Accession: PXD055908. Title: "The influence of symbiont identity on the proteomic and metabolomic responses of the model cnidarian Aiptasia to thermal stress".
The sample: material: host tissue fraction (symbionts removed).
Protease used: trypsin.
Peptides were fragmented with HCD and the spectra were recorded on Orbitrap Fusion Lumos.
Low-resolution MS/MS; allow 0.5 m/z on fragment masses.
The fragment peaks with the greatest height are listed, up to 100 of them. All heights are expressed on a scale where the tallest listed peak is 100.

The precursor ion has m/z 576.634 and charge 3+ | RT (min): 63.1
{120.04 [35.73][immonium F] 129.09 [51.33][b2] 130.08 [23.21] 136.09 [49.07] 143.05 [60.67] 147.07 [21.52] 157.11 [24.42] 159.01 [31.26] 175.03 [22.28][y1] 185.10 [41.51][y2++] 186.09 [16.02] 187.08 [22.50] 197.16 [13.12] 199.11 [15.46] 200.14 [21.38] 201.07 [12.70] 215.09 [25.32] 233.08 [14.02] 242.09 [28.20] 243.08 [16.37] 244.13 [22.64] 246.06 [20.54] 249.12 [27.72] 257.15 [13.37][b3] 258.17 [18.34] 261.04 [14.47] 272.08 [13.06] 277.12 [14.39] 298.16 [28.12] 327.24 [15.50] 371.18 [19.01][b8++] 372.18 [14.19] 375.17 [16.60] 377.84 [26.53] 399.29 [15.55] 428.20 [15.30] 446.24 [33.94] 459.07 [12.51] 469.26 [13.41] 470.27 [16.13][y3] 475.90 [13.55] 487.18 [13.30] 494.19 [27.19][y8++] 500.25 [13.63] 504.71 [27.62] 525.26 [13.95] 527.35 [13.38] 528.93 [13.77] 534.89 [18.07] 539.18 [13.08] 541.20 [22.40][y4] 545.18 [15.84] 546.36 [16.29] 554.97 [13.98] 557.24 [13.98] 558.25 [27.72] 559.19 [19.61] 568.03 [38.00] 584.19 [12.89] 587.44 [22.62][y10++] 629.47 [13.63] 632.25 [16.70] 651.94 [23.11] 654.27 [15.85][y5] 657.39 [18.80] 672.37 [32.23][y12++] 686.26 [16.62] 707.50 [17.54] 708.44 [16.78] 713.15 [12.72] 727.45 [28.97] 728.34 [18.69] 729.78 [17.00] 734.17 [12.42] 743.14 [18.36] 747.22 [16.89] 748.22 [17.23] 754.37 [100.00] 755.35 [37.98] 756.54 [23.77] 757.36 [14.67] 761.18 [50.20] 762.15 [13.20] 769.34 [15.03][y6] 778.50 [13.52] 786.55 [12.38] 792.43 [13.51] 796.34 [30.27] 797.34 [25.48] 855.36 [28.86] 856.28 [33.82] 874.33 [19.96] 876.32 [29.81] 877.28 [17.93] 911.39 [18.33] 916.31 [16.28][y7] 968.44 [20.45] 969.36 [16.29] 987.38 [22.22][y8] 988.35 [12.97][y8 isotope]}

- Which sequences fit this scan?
  AGQQGLSVAFDLATH(cam)R
Posterior probability: 0.90

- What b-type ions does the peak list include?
  b2, b3 and b8.

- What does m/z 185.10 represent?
  m/z 185.10 is identified as y2++, representing the last 2 residues (HR), charge 2+.

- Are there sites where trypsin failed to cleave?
  Missed cleavages: none.